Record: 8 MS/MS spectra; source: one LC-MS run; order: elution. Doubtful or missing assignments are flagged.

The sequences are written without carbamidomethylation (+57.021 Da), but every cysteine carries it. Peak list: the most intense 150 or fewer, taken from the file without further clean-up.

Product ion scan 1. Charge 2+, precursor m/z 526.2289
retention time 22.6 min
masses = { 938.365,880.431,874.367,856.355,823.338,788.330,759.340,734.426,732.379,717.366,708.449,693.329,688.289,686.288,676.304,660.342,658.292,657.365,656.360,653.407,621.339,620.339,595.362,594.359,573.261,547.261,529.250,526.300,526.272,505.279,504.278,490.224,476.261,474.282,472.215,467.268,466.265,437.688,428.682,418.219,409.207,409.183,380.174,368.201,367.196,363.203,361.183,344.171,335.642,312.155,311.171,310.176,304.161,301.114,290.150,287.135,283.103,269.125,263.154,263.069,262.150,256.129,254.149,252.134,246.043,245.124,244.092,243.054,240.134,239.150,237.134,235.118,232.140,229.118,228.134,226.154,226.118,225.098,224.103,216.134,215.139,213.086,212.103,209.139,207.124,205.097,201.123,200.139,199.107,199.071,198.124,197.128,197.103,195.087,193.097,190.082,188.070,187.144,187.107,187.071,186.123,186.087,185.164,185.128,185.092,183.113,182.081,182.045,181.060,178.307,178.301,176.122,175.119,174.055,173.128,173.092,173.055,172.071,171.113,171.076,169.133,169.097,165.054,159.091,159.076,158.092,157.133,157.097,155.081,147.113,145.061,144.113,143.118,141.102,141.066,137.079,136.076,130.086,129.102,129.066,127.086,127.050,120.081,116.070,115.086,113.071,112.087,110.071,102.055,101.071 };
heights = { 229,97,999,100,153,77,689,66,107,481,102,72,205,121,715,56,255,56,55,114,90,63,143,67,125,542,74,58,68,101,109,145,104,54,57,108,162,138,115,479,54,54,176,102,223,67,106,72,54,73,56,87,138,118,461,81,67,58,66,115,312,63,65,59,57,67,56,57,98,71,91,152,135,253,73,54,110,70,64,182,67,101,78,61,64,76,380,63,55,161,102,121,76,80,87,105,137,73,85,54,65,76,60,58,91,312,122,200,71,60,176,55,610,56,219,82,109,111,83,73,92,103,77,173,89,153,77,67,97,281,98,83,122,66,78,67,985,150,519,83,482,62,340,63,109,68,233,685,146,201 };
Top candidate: LDM(+15.99)EEGRW
Confidence in the match: 99%
Calculated monoisotopic mass: 1050.4440 Da | Order taken from the database: G6-R7
Peak assignments: 205.097 y1 +W, 418.219 y3 +GR, 547.261 y4 +E, 676.304 y5 +E, 823.338 y6 +M(+15.99), 938.365 y7 +D, 229.118 b2 +LD, 344.171 y2-NH3, 529.250 y4-H2O, 658.292 y5-H2O, 759.340 y6-CH4SO, 874.367 y7-CH4SO, 312.155 b3-CH4SO, 201.123 a2, 102.055 imm(E), 112.087 imm(R-NH3), 159.091 imm(W)

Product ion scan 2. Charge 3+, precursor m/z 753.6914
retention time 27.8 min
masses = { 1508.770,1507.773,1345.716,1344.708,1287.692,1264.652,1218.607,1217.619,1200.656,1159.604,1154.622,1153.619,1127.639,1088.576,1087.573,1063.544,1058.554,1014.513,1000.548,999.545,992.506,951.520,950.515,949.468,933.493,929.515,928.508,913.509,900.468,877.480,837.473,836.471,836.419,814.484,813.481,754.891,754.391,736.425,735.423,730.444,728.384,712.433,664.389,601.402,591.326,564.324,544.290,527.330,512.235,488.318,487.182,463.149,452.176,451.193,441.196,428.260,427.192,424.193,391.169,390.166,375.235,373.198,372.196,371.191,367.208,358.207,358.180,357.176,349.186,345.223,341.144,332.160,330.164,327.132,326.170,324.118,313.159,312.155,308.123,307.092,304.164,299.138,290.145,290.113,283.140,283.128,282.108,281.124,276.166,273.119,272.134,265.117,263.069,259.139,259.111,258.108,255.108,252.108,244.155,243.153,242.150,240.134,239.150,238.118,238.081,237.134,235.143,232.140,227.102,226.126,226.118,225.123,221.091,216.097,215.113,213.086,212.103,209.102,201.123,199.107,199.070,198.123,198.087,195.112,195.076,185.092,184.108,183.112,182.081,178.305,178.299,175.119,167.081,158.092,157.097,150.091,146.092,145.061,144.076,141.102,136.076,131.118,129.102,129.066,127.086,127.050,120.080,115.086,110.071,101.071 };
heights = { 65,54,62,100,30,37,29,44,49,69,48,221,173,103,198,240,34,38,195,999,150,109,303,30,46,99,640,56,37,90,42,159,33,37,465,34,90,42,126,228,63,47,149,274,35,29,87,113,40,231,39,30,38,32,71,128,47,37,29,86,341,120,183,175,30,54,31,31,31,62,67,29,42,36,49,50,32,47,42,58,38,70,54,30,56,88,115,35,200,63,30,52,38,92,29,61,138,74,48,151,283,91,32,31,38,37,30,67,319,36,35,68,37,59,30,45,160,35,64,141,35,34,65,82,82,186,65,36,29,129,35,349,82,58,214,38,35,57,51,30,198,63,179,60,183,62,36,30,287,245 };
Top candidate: SPNPEYYGSLHNTAHVM(+15.99)LGR
Confidence in the match: 90%
Calculated monoisotopic mass: 2258.0539 Da | Order taken from the database: S1-P2, P4-S9, L10-H11, T13-A14, V16-M17
Peak assignments: 175.119 y1 +R, 232.140 y2 +G, 345.223 y3 +L, 591.326 y5 +VM(+15.99), 728.384 y6 +H, 900.468 y8 +TA, 1014.513 y9 +N, 1264.652 y11 +LH, 185.092 b2 +SP, 299.138 b3 +N, 158.092 y1-NH3, 215.113 y2-NH3, 428.260 y4-CH4SO, 238.118 y4-NH3(2+), 527.330 y5-CH4SO, 664.389 y6-CH4SO, 735.423 y7-CH4SO, 836.471 y8-CH4SO, 950.515 y9-CH4SO, 1087.573 y10-CH4SO, 1200.656 y11-CH4SO, 1287.692 y12-CH4SO, 1344.708 y13-CH4SO, 1507.773 y14-CH4SO, 167.081 b2-H2O, 281.124 b3-H2O, 282.108 b3-NH3, 157.097 a2, 110.071 imm(H), 136.076 imm(Y), 736.425 y7-CH4SO isotope, 837.473 y8-CH4SO isotope, 951.520 y9-CH4SO isotope, 1088.576 y10-CH4SO isotope, 1345.716 y13-CH4SO isotope, 1508.770 y14-CH4SO isotope

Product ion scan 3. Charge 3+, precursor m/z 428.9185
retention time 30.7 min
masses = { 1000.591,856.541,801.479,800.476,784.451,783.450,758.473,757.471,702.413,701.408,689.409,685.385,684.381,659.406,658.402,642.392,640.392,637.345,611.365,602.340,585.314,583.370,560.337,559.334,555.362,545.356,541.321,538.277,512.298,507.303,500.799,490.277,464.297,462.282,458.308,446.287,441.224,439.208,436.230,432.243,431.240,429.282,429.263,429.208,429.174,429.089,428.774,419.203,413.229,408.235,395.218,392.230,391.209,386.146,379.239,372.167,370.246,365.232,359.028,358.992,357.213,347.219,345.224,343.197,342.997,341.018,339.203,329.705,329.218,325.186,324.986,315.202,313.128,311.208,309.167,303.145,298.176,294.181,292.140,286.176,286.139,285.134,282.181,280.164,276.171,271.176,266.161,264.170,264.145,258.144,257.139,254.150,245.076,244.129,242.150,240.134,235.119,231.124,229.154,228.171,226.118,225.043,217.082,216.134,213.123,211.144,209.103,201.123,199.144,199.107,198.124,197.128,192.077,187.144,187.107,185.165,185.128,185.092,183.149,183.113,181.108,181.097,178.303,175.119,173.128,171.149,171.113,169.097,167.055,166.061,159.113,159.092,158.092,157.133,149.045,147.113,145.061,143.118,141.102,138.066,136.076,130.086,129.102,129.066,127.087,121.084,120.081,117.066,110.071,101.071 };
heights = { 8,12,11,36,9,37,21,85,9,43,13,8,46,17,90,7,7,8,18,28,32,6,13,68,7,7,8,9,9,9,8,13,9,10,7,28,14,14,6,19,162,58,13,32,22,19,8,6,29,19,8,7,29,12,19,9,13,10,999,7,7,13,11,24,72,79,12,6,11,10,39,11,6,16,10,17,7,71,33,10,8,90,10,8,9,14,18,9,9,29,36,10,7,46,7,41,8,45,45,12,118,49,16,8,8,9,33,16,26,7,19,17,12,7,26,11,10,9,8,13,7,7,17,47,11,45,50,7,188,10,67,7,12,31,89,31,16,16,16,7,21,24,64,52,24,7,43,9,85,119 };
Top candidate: not identified

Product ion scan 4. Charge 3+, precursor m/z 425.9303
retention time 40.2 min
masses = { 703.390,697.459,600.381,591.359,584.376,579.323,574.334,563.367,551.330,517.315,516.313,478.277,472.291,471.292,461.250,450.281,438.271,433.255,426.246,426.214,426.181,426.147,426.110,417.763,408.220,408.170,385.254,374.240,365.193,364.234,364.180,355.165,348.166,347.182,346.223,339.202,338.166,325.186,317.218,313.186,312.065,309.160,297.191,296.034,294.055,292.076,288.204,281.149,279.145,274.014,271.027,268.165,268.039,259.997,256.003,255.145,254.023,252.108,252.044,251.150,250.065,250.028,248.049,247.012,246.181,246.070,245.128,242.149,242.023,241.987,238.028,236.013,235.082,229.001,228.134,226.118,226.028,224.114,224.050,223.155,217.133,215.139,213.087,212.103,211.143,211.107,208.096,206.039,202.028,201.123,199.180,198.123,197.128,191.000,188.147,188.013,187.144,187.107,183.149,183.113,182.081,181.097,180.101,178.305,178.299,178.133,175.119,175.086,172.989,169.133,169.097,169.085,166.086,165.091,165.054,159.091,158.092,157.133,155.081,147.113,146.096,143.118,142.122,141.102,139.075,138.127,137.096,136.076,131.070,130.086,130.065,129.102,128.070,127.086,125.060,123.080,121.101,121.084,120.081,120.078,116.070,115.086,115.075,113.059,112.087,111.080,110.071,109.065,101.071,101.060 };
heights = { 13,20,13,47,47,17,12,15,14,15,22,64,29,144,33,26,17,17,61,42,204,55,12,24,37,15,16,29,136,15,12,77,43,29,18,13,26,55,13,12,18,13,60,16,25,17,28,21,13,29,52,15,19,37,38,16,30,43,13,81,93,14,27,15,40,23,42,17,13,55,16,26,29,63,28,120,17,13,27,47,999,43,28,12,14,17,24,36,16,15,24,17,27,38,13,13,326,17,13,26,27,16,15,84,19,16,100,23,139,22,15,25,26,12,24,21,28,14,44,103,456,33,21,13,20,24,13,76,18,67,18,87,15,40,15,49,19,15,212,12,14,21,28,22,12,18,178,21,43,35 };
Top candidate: TLLNHLLPGAVK
Confidence in the match: 98%
Calculated monoisotopic mass: 1274.7711 Da | Order taken from the database: T1-L2, L3-N4
Peak assignments: 147.113 y1 +K, 246.181 y2 +V, 317.218 y3 +A, 374.240 y4 +G, 471.292 y5 +P, 584.376 y6 +L, 697.459 y7 +L, 417.763 y8(2+) +H, 215.139 b2 +TL, 579.323 b5 +LNH, 129.102 y1-H2O, 130.086 y1-NH3, 197.128 b2-H2O, 187.144 a2, 551.330 a5, 110.071 imm(H), 188.147 a2 isotope, 472.291 y5 isotope

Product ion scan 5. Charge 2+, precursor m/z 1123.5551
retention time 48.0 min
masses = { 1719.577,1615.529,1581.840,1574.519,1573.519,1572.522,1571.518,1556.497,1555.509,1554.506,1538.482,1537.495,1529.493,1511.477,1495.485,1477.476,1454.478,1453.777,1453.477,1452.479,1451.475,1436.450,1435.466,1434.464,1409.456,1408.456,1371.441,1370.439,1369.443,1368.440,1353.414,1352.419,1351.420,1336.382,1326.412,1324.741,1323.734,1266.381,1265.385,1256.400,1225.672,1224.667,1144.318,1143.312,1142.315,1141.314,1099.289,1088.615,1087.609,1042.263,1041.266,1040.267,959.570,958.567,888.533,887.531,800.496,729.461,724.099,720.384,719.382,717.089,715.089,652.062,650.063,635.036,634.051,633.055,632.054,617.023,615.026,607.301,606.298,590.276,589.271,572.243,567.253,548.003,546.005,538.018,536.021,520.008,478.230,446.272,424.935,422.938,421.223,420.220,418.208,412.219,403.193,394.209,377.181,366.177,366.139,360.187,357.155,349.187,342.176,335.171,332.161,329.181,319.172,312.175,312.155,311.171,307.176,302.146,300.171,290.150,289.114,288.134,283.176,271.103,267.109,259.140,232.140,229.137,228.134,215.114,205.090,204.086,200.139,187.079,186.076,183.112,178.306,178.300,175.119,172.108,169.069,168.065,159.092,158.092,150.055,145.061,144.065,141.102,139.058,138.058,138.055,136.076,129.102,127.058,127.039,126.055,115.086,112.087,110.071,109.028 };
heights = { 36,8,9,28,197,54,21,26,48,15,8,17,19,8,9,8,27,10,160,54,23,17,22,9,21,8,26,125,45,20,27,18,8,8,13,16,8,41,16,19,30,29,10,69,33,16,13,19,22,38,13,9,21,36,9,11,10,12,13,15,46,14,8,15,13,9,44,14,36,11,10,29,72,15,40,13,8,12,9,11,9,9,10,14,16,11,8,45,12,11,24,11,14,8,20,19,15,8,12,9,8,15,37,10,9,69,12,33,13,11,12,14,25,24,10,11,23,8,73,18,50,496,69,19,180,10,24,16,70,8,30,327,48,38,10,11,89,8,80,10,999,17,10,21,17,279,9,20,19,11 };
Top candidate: SGSGVYDGAEVHEASAALVGLTR
Confidence in the match: 85%
Other candidates: none of these (15%)
Calculated monoisotopic mass: 2245.0975 Da | Order taken from the database: S1-G2, S3-G4, V5-E10, A17-V19, G20-T22
Peak assignments: 175.119 y1 +R, 446.272 y4 +GLT, 729.461 y7 +ALV, 800.496 y8 +A, 887.531 y9 +S, 958.567 y10 +A, 1087.609 y11 +E, 1224.667 y12 +H, 1323.734 y13 +V, 145.061 b2 +SG, 289.114 b4 +SG, 158.092 y1-NH3, 259.140 y2-NH3, 271.103 b4-H2O, 110.071 imm(H), 112.087 imm(R-NH3), 136.076 imm(Y), 888.533 y9 isotope, 959.570 y10 isotope, 1088.615 y11 isotope, 1225.672 y12 isotope

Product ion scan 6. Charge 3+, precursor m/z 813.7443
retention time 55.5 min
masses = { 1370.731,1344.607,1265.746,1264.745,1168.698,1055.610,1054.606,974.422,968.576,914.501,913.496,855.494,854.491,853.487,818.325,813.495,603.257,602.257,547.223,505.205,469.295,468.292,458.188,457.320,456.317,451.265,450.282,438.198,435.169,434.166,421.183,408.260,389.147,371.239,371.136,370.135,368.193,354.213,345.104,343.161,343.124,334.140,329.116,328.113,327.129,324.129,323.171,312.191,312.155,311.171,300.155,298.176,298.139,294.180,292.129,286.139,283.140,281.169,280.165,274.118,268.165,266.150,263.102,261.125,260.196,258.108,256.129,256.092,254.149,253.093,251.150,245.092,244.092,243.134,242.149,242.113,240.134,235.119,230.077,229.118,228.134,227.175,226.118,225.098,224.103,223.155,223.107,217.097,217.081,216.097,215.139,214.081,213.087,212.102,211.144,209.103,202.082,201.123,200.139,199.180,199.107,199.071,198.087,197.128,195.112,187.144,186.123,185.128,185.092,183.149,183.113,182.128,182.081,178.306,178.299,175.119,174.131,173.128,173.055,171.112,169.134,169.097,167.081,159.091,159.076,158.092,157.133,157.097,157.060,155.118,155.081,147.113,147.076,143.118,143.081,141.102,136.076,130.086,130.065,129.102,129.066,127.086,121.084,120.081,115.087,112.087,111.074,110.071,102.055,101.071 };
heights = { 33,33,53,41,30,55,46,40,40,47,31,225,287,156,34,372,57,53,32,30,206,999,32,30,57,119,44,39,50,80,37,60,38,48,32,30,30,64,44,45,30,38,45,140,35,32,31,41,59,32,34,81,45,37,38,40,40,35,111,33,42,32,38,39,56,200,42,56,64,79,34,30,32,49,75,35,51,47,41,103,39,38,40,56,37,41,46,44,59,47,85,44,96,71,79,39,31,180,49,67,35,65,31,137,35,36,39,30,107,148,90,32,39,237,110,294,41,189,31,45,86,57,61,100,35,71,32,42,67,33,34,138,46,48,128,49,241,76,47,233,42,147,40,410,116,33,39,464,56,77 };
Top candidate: unassigned

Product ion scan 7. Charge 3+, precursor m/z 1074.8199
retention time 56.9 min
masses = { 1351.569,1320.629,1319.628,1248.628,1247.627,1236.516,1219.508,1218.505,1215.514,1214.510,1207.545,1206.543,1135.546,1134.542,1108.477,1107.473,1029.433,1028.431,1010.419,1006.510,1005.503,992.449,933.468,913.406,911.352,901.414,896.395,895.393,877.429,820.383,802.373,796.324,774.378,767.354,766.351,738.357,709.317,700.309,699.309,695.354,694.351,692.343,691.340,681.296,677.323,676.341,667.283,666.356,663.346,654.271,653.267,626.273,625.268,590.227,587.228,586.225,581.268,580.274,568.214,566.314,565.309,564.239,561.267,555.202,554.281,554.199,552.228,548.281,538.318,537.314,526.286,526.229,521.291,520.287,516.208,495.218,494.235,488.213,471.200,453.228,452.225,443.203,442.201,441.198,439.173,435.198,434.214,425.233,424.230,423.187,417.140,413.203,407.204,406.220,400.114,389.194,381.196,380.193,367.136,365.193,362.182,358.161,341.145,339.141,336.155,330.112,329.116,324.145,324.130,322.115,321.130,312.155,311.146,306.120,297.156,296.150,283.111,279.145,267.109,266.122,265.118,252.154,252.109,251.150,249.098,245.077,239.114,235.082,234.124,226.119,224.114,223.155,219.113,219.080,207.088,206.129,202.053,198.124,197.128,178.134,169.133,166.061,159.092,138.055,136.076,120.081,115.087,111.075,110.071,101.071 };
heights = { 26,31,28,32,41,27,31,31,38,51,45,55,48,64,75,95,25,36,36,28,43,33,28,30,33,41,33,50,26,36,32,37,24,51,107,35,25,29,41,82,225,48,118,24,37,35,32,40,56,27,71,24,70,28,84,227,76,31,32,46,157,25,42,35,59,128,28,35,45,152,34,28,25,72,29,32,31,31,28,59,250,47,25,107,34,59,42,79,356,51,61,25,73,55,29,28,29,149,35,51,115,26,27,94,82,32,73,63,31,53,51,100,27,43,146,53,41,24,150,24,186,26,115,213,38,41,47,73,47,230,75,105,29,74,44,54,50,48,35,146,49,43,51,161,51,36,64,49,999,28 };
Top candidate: LSNHLEPVDELHWDDVIHEGFDPQAM(+15.99)Y
Confidence in the match: 90%
Calculated monoisotopic mass: 3221.4400 Da | Order taken from the database: L1-H4, P7-D9, H12-D22, P23-A25, M26-Y27
Peak assignments: 329.116 y2 +M(+15.99)Y, 625.268 y5 +PQA, 452.225 b4, 565.309 b5 +L, 694.351 b6 +E, 1005.503 b9 +PVD, 1134.542 b10 +E, 1247.627 b11 +L, 265.118 y2-CH4SO, 336.155 y3-CH4SO, 561.267 y5-CH4SO, 297.156 b3-H2O, 434.214 b4-H2O, 435.198 b4-NH3, 548.281 b5-NH3, 676.341 b6-H2O, 677.323 b6-NH3, 774.378 b7-NH3, 424.230 a4, 537.314 a5, 666.356 a6, 306.120 HEG-H2O internal, 312.155 PVD internal, 321.130 SNH-H2O internal, 324.130 HEG internal, 339.141 SNH internal, 341.145 DPQ internal, 358.161 DEL internal, 362.182 HLE-H2O internal, 365.193 NHL internal, 380.193 HLE internal, 417.140 WDD internal, 439.173 HWD internal, 441.198 EPVD internal, 471.200 HEGF internal, 488.213 FDPQ internal, 494.235 NHLE internal, 495.218 DELH internal, 516.208 WDDV internal, 554.199 HWDD internal, 554.281 PVDEL internal, 691.340 PVDELH internal, 101.071 imm(Q), 110.071 imm(H), 120.081 imm(F), 136.076 imm(Y), 159.092 imm(W), 111.075 imm(H) isotope, 266.122 y2-CH4SO isotope, 381.196 HLE internal isotope, 425.233 a4 isotope, 442.201 EPVD internal isotope, 453.228 b4 isotope, 538.318 a5 isotope, 555.202 HWDD internal isotope, 566.314 b5 isotope, 626.273 y5 isotope, 692.343 PVDELH internal isotope, 695.354 b6 isotope, 1006.510 b9 isotope, 1135.546 b10 isotope, 1248.628 b11 isotope

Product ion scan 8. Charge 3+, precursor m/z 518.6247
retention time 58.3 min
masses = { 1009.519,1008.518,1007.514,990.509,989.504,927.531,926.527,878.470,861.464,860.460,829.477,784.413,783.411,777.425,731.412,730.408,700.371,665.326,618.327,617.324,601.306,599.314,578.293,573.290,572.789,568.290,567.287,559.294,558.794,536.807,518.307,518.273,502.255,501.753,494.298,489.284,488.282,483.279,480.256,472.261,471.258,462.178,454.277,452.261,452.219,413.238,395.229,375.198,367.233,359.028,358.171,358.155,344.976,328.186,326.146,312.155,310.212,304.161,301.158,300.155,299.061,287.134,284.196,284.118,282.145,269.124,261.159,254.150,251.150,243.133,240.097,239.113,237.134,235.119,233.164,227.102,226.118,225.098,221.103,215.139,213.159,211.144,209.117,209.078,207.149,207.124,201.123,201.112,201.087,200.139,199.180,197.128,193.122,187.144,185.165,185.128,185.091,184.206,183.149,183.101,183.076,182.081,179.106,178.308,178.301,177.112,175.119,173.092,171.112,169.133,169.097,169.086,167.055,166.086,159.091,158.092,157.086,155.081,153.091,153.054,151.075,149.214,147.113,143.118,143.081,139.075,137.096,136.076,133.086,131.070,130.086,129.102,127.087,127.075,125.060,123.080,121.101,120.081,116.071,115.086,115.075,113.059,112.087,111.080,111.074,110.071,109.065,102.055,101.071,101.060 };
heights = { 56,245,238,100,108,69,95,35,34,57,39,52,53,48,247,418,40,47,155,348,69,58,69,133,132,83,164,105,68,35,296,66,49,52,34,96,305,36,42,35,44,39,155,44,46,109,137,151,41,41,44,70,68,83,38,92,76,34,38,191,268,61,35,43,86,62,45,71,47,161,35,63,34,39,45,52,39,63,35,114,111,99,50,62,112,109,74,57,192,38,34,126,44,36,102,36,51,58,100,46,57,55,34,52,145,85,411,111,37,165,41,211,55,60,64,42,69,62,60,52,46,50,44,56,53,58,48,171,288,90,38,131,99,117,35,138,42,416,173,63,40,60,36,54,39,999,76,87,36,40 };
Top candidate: EAVLVDPVIELAER with an M+1 precursor
Confidence in the match: 99%
Calculated monoisotopic mass: 1551.8508 Da | Order taken from the database: E1-A2, V5-D6
Peak assignments: 175.119 y1 +R, 304.161 y2 +E, 375.198 y3 +A, 488.282 y4 +L, 617.324 y5 +E, 730.408 y6 +I, 829.477 y7 +V, 926.527 y8 +P, 201.087 b2 +EA, 300.155 b3 +V, 413.238 b4 +L, 158.092 y1-NH3, 287.134 y2-NH3, 358.171 y3-NH3, 471.258 y4-NH3, 599.314 y5-H2O, 183.076 b2-H2O, 282.145 b3-H2O, 395.229 b4-H2O, 494.298 b5-H2O, 102.055 a1, 173.092 a2, 284.196 AVL internal, 310.212 PVI internal, 312.155 VDP internal, 328.186 LVD internal, 112.087 imm(R-NH3), 301.158 b3 isotope, 489.284 y4 isotope, 618.327 y5 isotope, 731.412 y6 isotope, 927.531 y8 isotope

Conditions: This one is from Scylla paramamosain. Protease used: trypsin. Tandem mass spectra were obtained on Orbitrap Fusion Lumos by means of HCD fragmentation.